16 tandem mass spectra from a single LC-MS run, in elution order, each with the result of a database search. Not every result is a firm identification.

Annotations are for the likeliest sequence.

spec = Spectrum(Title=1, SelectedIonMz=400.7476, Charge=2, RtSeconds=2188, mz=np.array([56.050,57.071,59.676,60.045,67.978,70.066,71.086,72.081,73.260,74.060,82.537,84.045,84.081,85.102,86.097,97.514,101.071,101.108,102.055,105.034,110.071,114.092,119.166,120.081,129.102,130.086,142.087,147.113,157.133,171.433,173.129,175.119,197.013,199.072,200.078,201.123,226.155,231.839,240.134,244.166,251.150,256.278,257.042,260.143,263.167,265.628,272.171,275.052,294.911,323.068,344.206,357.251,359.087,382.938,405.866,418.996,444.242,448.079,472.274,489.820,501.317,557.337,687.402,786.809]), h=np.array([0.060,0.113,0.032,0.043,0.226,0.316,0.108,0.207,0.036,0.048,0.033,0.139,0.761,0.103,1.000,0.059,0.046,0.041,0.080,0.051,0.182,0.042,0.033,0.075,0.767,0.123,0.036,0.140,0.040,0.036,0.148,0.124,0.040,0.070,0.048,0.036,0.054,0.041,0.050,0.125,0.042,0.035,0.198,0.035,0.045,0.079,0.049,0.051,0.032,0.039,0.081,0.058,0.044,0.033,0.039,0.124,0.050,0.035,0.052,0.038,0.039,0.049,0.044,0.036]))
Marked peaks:
- y1, 147.113
- y2, 244.166
- y3, 357.251
- y4, 472.274
- y6, 687.402
- y6 2+, 344.206
- b2, 201.123
- b4, 444.242
- b5, 557.337
- y1-H2O, 129.102
- y1-NH3, 130.086
- y2-H2O, 226.155
- a2, 173.129
- imm S, 60.045
- imm P, 70.066
- imm K-NH3, 84.081
- imm L/I, 86.097
- imm K, 101.108
ID: LSKDLPK (prob. 90%)
Modified residues: none; Error: +0.4 ppm; Backbone bonds with an ion: 6 of 6

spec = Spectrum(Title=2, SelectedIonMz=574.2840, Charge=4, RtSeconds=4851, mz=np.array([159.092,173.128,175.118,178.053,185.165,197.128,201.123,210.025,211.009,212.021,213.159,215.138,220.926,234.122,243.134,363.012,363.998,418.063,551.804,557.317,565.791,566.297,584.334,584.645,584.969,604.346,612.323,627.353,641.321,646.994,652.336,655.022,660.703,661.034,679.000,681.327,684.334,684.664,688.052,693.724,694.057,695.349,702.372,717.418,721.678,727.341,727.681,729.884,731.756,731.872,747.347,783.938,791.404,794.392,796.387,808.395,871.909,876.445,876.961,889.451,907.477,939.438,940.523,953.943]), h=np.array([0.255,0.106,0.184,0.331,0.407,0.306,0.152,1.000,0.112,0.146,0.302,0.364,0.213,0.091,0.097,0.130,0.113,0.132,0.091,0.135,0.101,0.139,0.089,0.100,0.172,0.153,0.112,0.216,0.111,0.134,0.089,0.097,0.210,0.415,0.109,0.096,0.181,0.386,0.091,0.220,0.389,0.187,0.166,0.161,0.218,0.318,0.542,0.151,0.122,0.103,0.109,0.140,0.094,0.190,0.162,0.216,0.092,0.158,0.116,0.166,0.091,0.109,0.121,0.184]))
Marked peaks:
- y4, 566.297
- y6, 796.387
- y11 2+, 731.872
- y15 3+, 641.321
- y16 3+, 684.334
- y17 3+, 727.341
- b2, 243.134
- a2, 215.138
- y16 3+ isotope, 684.664
- y17 3+ isotope, 727.681
ID: LEERSSEFYRVTTEQYQK via the M+1 peak (prob. 80%)

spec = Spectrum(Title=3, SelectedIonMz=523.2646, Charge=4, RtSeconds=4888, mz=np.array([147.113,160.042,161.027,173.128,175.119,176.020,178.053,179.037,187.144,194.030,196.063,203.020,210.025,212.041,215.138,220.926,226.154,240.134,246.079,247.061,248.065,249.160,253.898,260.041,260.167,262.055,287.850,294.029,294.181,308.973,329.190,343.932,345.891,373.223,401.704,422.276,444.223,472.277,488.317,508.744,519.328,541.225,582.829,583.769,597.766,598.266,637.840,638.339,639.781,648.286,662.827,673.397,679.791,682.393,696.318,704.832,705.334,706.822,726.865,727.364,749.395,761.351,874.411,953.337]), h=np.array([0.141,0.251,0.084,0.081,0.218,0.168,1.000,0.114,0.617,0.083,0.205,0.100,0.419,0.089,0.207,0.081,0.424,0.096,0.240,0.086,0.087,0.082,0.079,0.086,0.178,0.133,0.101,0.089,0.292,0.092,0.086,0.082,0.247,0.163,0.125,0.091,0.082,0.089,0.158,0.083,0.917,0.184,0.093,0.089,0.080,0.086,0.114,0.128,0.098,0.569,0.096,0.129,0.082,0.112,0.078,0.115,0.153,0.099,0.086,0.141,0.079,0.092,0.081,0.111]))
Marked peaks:
- y1, 147.113
- y2, 294.181
- y3, 422.276
- y4, 519.328
- y4 2+, 260.167
- y5, 682.393
- y15 2+, 874.411
- b2, 215.138
- b4, 472.277
- b7, 761.351
- b12 2+, 648.286
- b13 2+, 704.832
- b12-NH3 2+, 639.781
- b13-NH3 2+, 696.318
- a2, 187.144
- internal PKF, 373.223
- b13 2+ isotope, 705.334
ID: TLKEACDQHGPDLYPKFK (prob. 80%) / TLKEACDQHGPDIYPKFK (prob. 20%)

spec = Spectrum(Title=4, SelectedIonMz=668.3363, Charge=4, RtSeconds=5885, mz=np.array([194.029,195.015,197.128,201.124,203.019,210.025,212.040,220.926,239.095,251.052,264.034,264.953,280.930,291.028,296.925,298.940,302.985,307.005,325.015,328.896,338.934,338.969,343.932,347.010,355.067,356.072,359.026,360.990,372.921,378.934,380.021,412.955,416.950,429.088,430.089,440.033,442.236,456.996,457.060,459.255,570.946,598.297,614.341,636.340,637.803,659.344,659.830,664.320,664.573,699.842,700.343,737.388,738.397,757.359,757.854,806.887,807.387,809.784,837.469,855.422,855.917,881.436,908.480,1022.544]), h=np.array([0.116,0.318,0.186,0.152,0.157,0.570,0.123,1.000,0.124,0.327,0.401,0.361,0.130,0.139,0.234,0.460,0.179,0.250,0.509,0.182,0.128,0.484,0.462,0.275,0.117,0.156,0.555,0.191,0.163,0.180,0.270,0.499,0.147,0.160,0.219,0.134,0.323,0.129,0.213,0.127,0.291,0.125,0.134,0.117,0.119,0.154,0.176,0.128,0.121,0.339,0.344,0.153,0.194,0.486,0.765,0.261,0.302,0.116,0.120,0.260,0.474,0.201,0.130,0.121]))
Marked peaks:
- y10 2+, 598.297
- y12 2+, 700.343
- y13 2+, 757.854
- y14 2+, 807.387
- y15 2+, 855.917
- y15 3+, 570.946
- b15 2+, 737.388
ID: ASEVLKSSGVPVDGFYTEEVRQ[Deamidated]GGR via the M+2 peak (prob. 60%)

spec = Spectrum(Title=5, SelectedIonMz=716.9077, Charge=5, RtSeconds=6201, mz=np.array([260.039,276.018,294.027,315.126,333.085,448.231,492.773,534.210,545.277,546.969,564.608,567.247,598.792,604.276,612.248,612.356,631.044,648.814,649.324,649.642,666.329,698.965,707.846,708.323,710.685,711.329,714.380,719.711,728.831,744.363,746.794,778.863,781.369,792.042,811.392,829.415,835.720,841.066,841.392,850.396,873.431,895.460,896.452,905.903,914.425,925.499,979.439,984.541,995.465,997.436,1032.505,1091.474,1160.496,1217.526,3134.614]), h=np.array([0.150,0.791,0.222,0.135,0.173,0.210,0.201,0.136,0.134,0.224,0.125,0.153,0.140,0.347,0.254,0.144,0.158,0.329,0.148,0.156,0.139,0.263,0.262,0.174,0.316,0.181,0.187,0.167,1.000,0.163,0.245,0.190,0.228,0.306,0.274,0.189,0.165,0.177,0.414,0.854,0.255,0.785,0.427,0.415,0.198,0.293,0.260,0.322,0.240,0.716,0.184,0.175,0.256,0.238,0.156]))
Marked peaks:
- y8, 895.460
- y8 2+, 448.231
- y9, 1032.505
- y11 2+, 648.814
- y12 2+, 728.831
- y15 2+, 850.396
- y16 2+, 914.425
- b7, 781.369
- b9, 997.436
- b10, 1160.496
- b11, 1217.526
- b13 2+, 746.794
- y15-H2O 2+, 841.392
- y16-NH3 2+, 905.903
- b9-H2O, 979.439
- internal GC[Carbamidomethyl]D, 333.085
ID: ADSGRFFTDYGC[Carbamidomethyl]DMEQGSVC[Carbamidomethyl]TYHPGAVHC[Carbamidomethyl]VR via the M+1 peak (prob. 90%)
Modified residues: carbamidomethylation on C12, carbamidomethylation on C20 and carbamidomethylation on C29; Backbone bonds with an ion: 11 of 30

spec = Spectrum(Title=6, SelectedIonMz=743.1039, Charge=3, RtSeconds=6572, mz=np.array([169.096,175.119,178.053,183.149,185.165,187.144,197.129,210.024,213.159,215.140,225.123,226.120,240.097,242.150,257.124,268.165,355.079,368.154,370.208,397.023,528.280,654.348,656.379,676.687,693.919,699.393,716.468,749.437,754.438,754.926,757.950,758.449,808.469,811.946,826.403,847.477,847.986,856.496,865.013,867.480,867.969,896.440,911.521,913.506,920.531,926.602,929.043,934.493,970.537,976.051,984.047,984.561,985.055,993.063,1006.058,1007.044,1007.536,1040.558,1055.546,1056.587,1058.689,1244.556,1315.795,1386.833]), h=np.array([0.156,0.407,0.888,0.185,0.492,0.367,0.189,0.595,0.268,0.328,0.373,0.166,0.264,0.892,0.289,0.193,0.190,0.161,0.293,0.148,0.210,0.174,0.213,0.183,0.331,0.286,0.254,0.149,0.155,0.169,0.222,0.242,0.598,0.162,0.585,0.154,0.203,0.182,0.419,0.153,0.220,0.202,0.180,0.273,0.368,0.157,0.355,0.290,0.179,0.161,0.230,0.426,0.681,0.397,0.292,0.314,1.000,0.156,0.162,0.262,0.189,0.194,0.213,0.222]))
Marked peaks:
- y7, 716.468
- y10, 1058.689
- y12, 1315.795
- y13, 1386.833
- y13 2+, 693.919
- y14 2+, 757.950
- y15 2+, 808.469
- y16 2+, 865.013
- y17 2+, 929.043
- y18 2+, 993.063
- b2, 242.150
- b3, 370.208
- y14-NH3 2+, 749.437
- y16-NH3 2+, 856.496
- y17-NH3 2+, 920.531
- y18-NH3 2+, 984.561
- b2-NH3, 225.123
- y14 2+ isotope, 758.449
- y18-NH3 2+ isotope, 985.055
ID: LQQQLTQAQETLKSLGALKK via the M+1 peak (prob. 90%)
Modified residues: none; Backbone bonds with an ion: 9 of 19

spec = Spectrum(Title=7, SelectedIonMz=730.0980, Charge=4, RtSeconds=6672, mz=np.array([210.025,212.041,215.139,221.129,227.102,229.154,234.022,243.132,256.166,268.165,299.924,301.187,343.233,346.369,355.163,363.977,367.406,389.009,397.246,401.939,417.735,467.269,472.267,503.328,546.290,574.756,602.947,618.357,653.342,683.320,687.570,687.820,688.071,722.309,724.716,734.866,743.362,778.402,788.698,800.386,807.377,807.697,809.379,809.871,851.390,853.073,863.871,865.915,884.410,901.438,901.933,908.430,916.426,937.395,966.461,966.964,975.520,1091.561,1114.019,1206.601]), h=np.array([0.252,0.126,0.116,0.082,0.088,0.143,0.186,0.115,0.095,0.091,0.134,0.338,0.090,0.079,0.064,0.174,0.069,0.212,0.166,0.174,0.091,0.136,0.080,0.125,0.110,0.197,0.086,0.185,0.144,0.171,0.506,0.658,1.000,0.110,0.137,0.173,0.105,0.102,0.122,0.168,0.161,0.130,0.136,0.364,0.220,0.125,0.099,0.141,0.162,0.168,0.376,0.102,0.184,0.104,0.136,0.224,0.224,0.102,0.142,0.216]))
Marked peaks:
- y4, 503.328
- y5, 618.357
- y10, 1091.561
- y10 2+, 546.290
- y11, 1206.601
- y12 2+, 653.342
- y13 2+, 734.866
- y14 2+, 800.386
- y21 3+, 807.377
- b9, 908.430
ID: IPVMGHSEGIC[Carbamidomethyl]HMYVDSEASVDKVTR (prob. 90%)
Modified residues: carbamidomethylation on C11; Error: +2.1 ppm; Backbone bonds with an ion: 9 of 25

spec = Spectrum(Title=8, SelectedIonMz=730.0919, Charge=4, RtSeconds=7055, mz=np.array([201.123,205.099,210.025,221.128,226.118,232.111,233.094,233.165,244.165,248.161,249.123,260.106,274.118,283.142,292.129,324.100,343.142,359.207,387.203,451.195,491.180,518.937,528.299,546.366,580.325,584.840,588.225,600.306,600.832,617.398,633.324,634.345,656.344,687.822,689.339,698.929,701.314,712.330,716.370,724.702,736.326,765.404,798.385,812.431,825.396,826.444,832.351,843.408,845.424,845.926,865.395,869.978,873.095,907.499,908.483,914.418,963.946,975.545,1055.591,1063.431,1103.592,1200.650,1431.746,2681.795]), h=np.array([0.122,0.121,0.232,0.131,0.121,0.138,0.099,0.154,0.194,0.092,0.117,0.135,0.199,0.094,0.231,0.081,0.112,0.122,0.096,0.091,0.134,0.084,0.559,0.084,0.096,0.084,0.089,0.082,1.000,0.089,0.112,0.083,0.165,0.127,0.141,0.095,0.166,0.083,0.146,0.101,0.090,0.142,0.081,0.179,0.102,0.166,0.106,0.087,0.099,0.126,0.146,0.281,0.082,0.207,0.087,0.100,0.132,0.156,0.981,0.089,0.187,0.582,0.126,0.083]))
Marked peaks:
- y2, 248.161
- y5, 546.366
- y6, 617.398
- y10, 975.545
- y12, 1103.592
- y13, 1200.650
- y13 2+, 600.832
- y16 2+, 765.404
- y17 2+, 845.424
- b2, 233.094
- b4, 491.180
- b5, 588.225
- b6, 701.314
- b7, 832.351
- b9, 1063.431
- y14-H2O 2+, 656.344
- a2, 205.099
- internal PGA, 226.118
- y17 2+ isotope, 845.926
ID: MTEEPLMC[Carbamidomethyl]AYC[Carbamidomethyl]VTEPGAGSDVAGIKTK via the M+2 peak (prob. 99%)
Modified residues: carbamidomethylation on C8 and carbamidomethylation on C11; Backbone bonds with an ion: 14 of 26

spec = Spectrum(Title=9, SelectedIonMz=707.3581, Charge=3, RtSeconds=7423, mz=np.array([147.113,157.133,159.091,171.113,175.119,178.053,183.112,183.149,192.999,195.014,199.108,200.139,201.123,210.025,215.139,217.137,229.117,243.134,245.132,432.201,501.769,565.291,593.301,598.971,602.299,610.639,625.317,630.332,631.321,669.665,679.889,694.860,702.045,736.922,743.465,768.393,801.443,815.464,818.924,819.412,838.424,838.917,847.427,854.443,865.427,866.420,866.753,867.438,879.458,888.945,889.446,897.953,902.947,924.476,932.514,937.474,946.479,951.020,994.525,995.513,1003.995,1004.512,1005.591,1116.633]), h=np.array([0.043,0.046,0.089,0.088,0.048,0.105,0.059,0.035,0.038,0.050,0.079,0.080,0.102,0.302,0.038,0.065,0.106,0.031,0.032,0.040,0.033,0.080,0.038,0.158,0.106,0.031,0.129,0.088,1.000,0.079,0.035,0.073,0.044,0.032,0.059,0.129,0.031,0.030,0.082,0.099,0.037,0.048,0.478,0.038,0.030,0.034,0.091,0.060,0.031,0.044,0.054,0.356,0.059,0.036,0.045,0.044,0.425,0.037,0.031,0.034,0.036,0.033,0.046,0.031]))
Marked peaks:
- y1, 175.119
- y4, 432.201
- y9 2+, 501.769
- y11 2+, 630.332
- y12 2+, 694.860
- y13 2+, 768.393
- y14 2+, 818.924
- y15 2+, 847.427
- y16 2+, 897.953
- y16 3+, 598.971
- y17 2+, 946.479
- y17 3+, 631.321
- y18 2+, 1003.995
- y18 3+, 669.665
- b2, 229.117
- y15-H2O 2+, 838.424
- y15-NH3 2+, 838.917
- y16-H2O 2+, 888.945
- y16-NH3 2+, 889.446
- y17-H2O 2+, 937.474
- a2, 201.123
ID: LDPTGTFEKEMIGRIPCGR (prob. 99%)
Modified residues: none; Error: -1.4 ppm; Backbone bonds with an ion: 11 of 18

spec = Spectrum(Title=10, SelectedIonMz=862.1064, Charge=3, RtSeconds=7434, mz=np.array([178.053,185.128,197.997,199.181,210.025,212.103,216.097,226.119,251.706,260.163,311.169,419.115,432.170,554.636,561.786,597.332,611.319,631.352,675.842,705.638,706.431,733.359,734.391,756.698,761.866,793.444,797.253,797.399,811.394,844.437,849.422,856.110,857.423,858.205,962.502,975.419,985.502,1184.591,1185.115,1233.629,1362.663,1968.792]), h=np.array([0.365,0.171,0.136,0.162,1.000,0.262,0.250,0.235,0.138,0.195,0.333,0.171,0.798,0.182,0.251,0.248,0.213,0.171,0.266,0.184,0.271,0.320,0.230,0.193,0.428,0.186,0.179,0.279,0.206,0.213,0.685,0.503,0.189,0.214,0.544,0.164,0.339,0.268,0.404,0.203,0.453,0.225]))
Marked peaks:
- y6, 631.352
- y8, 849.422
- y9, 962.502
- y12, 1233.629
- y13, 1362.663
- y22 2+, 1184.591
- b2, 216.097
- b9, 985.502
- b10 2+, 561.786
- b11 2+, 611.319
- b12 2+, 675.842
- b13 2+, 733.359
- b14 2+, 761.866
- b15 2+, 811.394
ID: SQGLDSRLQHVEDGVLSMQVASAR via the M+1 peak (prob. 90%)
Modified residues: none; Backbone bonds with an ion: 10 of 23

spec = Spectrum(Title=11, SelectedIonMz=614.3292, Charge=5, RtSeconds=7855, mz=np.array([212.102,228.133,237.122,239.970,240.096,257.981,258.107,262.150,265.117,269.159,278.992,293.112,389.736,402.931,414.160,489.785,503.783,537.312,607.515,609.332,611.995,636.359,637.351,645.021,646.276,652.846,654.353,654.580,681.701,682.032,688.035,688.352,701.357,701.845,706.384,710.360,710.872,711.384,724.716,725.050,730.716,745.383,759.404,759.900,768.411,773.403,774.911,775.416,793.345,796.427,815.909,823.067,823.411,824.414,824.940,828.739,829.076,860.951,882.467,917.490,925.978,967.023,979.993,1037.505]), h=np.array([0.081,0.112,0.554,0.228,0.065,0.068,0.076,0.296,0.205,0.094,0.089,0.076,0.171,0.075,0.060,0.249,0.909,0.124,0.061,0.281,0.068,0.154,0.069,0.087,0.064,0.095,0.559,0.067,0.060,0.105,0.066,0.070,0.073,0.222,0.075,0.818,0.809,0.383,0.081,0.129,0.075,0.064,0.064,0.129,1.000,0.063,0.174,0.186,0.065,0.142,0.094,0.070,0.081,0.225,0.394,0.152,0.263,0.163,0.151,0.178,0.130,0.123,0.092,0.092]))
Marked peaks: nothing assigned
ID: unknown

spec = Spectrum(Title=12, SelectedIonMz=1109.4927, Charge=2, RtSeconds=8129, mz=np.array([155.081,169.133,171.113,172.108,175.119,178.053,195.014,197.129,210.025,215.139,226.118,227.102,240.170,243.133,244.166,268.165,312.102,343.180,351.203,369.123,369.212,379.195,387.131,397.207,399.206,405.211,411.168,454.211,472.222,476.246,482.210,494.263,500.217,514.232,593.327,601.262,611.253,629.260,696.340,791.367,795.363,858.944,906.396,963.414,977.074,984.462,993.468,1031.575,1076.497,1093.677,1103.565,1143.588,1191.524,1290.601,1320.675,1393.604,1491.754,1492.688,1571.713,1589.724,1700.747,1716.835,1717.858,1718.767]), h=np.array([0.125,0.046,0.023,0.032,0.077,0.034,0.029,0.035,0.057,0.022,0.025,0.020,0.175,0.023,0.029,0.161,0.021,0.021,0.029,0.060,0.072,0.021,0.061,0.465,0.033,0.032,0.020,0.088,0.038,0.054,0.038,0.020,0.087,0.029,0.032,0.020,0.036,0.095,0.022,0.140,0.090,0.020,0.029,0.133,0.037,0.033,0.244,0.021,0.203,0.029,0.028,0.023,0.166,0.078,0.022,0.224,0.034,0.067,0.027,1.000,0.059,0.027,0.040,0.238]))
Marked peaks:
- y1, 175.119
- y3, 405.211
- y4, 476.246
- y6, 791.367
- y7, 906.396
- y8, 963.414
- y9, 1076.497
- y10, 1191.524
- y11, 1290.601
- y12, 1393.604
- y13, 1492.688
- y14, 1589.724
- y14 2+, 795.363
- y15, 1718.767
- y18 2+, 993.468
- b4, 387.131
- b5, 500.217
- b6, 629.260
- y14-H2O, 1571.713
- y15-H2O, 1700.747
- y18-H2O 2+, 984.462
- b3-H2O, 312.102
- b4-H2O, 369.123
- b5-H2O, 482.210
- b6-H2O, 611.253
- a5, 472.222
- a6, 601.262
- internal PG, 155.081
- internal PV-CO, 169.133
- internal GI, 171.113
- internal PV, 197.129
- internal IE-CO, 215.139
- internal EP, 227.102
- internal IE, 243.133
- internal PGI, 268.165
- internal PGIE, 397.207
- internal PVCV, 399.206
- internal PGIEP, 494.263
- internal PVCVD, 514.232
- internal PGIEPV, 593.327
ID: ECPGIEPVCVDLGDWEATER (prob. 99%)
Modified residues: none; Error: -0.4 ppm; Backbone bonds with an ion: 15 of 19

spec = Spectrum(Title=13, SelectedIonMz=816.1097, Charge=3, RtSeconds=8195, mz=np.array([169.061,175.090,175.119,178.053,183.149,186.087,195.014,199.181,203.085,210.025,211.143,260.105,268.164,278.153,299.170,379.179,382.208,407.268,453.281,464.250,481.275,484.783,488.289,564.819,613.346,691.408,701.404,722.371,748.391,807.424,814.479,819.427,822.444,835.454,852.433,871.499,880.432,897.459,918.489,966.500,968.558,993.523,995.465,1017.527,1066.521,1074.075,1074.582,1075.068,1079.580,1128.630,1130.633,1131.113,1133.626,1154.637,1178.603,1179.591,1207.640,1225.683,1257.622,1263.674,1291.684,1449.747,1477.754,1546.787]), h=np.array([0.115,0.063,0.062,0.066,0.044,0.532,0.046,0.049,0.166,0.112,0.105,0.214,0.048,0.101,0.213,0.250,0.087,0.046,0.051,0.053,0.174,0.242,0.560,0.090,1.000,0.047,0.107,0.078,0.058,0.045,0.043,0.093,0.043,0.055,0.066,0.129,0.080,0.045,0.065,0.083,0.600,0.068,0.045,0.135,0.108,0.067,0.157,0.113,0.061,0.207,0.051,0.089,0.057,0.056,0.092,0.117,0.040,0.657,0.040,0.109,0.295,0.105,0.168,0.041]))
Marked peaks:
- y2, 278.153
- y4, 488.289
- y6, 701.404
- y7, 814.479
- y8, 871.499
- y9, 968.558
- y9 2+, 484.783
- y10, 1154.637
- y18 2+, 1017.527
- y19 2+, 1074.075
- b2, 186.087
- b3, 299.170
- b11, 1178.603
- b12, 1291.684
- b13, 1477.754
- b2-NH3, 169.061
- a12, 1263.674
- internal PGL, 268.164
- internal PGLN, 382.208
- internal PGLNV, 481.275
- y19 2+ isotope, 1074.582
ID: GQIIGEGRYGFLWPGLNVPLMK via the M+1 peak (prob. 99%)
Modified residues: none; Backbone bonds with an ion: 11 of 21

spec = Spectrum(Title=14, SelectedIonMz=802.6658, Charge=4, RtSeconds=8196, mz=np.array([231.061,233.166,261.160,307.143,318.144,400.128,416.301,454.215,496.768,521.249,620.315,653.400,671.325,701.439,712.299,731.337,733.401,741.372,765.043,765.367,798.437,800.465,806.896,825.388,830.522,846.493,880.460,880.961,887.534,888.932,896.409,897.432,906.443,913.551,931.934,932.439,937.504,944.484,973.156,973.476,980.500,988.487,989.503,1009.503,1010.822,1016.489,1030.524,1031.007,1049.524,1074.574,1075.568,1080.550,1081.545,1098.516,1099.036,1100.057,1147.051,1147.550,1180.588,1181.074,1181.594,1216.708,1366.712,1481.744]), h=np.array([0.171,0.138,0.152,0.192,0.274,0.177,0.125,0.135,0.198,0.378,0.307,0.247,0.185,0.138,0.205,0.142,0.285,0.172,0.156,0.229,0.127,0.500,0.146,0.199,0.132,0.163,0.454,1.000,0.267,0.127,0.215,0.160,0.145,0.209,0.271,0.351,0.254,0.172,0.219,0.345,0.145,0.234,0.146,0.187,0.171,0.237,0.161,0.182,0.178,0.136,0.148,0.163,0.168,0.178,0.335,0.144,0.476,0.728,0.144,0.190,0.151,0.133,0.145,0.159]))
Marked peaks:
- y2, 307.143
- y3, 454.215
- y5, 712.299
- y6, 825.388
- y7, 896.409
- y8, 1009.503
- y9, 1080.550
- y12, 1366.712
- y13, 1481.744
- y13 2+, 741.372
- y14 2+, 806.896
- y16 2+, 931.934
- y17 2+, 988.487
- y19 2+, 1098.516
- y20 2+, 1147.051
- y20 3+, 765.043
- b7, 653.400
- b8, 800.465
- b9, 913.551
- internal PGY, 318.144
- y16 2+ isotope, 932.439
- y9 isotope, 1081.545
- y20 2+ isotope, 1147.550
ID: GKSPGIIFIPGYLSYMN[Deamidated]GTKALAIEEFC[Carbamidomethyl]K via the M+2 peak (prob. 90%)
Modified residues: deamidation on N17 and carbamidomethylation on C28; Backbone bonds with an ion: 16 of 28

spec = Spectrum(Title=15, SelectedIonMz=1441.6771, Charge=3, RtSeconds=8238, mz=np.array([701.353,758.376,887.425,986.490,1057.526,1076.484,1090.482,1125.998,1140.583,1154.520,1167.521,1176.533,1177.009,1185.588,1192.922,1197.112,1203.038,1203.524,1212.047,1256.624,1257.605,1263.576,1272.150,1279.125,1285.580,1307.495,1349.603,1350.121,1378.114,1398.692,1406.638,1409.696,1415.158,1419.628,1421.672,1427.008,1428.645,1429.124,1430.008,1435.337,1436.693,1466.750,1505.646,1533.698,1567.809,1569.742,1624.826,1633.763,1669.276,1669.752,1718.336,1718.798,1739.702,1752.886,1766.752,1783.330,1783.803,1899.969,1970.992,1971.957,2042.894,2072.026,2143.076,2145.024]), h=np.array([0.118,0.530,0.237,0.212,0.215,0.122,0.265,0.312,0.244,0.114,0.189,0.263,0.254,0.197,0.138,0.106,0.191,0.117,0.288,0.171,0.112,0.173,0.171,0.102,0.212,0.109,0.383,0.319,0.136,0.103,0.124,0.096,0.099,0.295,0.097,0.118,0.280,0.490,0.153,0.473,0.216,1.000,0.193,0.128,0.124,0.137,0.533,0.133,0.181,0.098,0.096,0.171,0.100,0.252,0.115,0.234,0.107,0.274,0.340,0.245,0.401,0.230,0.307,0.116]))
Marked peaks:
- y6, 701.353
- y7, 758.376
- y8, 887.425
- y9, 986.490
- y10, 1057.526
- y11, 1185.588
- y12, 1256.624
- y14, 1466.750
- y15, 1567.809
- y16, 1624.826
- y17, 1752.886
- y18, 1899.969
- y19, 1970.992
- y20, 2072.026
- y21, 2143.076
- y22 2+, 1140.583
- y23 2+, 1197.112
- b11, 1307.495
- b13, 1505.646
- b15, 1766.752
- b17, 2042.894
- b18 2+, 1090.482
- b19 2+, 1125.998
- b20 2+, 1176.533
- b21 2+, 1212.047
- b22 2+, 1285.580
- b23 2+, 1349.603
- b24 2+, 1378.114
- b25 2+, 1428.645
- b27 2+, 1533.698
- b31 2+, 1718.336
- b20-H2O 2+, 1167.521
- b21-H2O 2+, 1203.038
- b21-NH3 2+, 1203.524
- b25-H2O 2+, 1419.628
- precursor-H2O 3+, 1435.337
ID: EMQENDASMRDVVFNYLHATAFQGTPLAQAVEGPSENVR via the M+1 peak (prob. 90%)
Modified residues: none; Backbone bonds with an ion: 20 of 38

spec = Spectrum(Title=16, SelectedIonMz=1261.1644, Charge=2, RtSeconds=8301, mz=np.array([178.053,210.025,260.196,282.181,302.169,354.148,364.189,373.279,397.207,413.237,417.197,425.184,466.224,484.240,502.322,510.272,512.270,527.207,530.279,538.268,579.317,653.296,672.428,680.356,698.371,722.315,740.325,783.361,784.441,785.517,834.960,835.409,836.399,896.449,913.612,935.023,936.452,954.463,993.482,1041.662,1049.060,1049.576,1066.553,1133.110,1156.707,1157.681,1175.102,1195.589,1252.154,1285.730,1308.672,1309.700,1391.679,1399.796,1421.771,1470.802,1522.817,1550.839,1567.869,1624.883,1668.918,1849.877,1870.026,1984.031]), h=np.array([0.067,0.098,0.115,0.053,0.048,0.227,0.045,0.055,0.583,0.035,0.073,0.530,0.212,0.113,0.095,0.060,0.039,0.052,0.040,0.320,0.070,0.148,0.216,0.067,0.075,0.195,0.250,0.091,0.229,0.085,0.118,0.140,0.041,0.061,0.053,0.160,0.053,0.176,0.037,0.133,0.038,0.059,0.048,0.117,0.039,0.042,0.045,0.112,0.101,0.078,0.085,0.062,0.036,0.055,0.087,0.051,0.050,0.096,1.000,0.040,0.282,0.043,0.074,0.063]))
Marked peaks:
- y2, 260.196
- y3, 373.279
- y4, 502.322
- y6, 672.428
- y7, 785.517
- y8, 913.612
- y9, 1041.662
- y10, 1156.707
- y11, 1285.730
- y12, 1399.796
- y13, 1470.802
- y14, 1567.869
- y14 2+, 784.441
- y15, 1668.918
- y15 2+, 834.960
- y17 2+, 935.023
- y18, 1984.031
- y19 2+, 1049.060
- y21 2+, 1133.110
- b3, 354.148
- b4, 425.184
- b5, 538.268
- b6, 653.296
- b7, 740.325
- b9, 954.463
- b17, 1849.877
- y14-NH3, 1550.839
- b7-H2O, 722.315
- b8-H2O, 835.409
- b9-H2O, 936.452
- a5, 510.272
- precursor-H2O 2+, 1252.154
- internal IPA, 282.181
- internal SLT, 302.169
- internal PALD, 397.207
- internal IGIE, 413.237
- internal DSLT, 417.197
- internal PALDS, 484.240
- internal PANED, 527.207
ID: C[Pyro-carbamidomethyl]IPALDSLTPANEDQKIGIEIIK (prob. 75%)

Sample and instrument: Species in the dataset: Homo sapiens and Mus musculus. The sample was digested using trypsin. The mass spectrometer used for acquisition was Q Exactive.